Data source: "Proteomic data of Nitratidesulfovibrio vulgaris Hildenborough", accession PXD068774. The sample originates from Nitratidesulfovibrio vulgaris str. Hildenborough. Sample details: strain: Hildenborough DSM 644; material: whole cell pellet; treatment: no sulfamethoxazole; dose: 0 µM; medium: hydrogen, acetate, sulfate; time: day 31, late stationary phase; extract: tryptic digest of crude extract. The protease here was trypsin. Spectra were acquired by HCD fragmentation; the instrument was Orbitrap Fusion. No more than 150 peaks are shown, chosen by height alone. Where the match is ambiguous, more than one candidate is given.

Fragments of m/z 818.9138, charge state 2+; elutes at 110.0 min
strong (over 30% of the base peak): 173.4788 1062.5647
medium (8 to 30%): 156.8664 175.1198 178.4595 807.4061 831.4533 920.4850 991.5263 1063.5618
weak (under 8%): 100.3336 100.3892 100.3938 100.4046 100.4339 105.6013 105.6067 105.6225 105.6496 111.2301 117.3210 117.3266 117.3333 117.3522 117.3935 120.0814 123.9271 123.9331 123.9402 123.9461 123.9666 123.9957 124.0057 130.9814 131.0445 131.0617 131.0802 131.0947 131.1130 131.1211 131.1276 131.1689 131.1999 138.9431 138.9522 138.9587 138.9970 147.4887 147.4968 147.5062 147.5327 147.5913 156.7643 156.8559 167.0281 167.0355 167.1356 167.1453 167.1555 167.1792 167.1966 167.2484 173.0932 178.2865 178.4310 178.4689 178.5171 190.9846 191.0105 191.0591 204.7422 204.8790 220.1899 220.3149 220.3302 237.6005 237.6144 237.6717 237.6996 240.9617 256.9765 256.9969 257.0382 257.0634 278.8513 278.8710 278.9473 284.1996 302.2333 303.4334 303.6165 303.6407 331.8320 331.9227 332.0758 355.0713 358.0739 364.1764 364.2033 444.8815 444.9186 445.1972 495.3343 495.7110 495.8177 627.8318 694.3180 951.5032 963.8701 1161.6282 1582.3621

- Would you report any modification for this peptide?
  No modifications to list.

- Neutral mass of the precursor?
  (m/z − 1.00728) × 2 = 1635.813 Da.

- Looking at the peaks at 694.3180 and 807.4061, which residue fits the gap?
  Observed difference: 113.0881. Matching residue: leucine or isoleucine (L/I). Residue mass: 113.0841.

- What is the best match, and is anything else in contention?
  * TASDTVAAIIEGFADR: secure, 99%

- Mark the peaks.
  immonium F (120.0814), b2 (173.0932), y1 (175.1198), y6 (694.3180), y7 (807.4061), y8 (920.4850), y9 (991.5263), y10 (1062.5647), y10 13C (1063.5618), y11 (1161.6282)

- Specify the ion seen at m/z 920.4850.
  The signal at m/z 920.4850 corresponds to y8, namely the last 8 residues (IIEGFADR), charge 1+.

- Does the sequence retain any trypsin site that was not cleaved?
  Zero missed sites.